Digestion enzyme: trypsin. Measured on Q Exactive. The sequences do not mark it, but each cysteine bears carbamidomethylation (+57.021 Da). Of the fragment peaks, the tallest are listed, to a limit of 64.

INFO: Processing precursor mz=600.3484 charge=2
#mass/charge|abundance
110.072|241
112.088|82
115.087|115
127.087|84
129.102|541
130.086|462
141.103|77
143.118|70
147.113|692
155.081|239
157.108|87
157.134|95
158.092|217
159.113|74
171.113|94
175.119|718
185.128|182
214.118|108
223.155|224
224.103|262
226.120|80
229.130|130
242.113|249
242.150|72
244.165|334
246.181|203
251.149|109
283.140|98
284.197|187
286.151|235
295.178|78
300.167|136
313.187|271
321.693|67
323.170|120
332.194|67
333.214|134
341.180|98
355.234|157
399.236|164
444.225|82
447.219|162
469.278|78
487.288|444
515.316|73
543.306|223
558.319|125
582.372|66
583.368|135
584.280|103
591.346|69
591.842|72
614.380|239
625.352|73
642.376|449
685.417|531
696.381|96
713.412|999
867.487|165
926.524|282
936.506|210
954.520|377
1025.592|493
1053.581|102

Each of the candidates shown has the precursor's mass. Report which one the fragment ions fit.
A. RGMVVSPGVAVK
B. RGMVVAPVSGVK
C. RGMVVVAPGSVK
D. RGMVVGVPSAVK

C

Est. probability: 0.99
Peaks accounted for: 147.113 (y1), 246.181 (y2), 333.214 (y3), 487.288 (y5), 558.319 (y6), 543.306 (b5), 642.376 (b6), 321.693 (b6^2), 713.412 (b7), 867.487 (b9), 954.520 (b10), 1053.581 (b11), 129.102 (y1-H2O), 130.086 (y1-NH3), 469.278 (y5-H2O), 625.352 (b6-NH3), 696.381 (b7-NH3), 936.506 (b10-H2O), 515.316 (a5), 614.380 (a6), 685.417 (a7), 926.524 (a10), 1025.592 (a11), 591.346 (precursor-H2O^2), 591.842 (precursor-NH3^2), 127.087 (internal PG-CO), 143.118 (internal VA-CO), 155.081 (internal PG), 171.113 (internal VA), 224.103 (internal PGS-H2O), 226.120 (internal APG), 242.113 (internal PGS), 341.180 (internal PGSV), 112.088 (R-NH3 immonium)